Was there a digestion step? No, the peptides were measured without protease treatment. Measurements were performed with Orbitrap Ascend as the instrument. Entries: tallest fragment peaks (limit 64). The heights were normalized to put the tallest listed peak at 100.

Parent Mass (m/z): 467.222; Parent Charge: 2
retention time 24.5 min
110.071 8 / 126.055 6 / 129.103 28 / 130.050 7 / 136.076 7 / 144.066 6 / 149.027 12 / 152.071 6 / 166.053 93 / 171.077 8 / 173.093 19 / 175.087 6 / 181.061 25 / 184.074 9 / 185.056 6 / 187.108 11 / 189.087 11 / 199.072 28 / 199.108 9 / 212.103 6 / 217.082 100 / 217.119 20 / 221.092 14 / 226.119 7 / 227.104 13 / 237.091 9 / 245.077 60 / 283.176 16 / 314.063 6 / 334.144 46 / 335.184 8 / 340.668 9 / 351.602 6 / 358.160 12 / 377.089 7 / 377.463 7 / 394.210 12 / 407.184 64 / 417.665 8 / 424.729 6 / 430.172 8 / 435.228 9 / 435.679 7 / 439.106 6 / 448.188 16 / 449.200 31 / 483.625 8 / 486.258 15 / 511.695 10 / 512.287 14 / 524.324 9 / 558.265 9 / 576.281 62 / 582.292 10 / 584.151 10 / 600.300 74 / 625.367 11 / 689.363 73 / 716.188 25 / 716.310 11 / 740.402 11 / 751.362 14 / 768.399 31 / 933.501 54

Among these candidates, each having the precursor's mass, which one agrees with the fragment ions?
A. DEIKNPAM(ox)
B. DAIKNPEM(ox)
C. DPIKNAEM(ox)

Candidate A.

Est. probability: 99%
Marked peaks: y1 at 166.053, y2-CH4SO at 173.093, internal NP at 212.103, a2 at 217.082, y2 at 237.091, b2 at 245.077, y3 at 334.144, b6-NH3²⁺ at 340.668, b3 at 358.160, y4-H2O at 430.172, y4 at 448.188, b4 at 486.258, y5-CH4SO at 512.287, y5 at 576.281, b5-H2O at 582.292, b5 at 600.300, y6-CH4SO at 625.367, y6 at 689.363, b7-NH3 at 751.362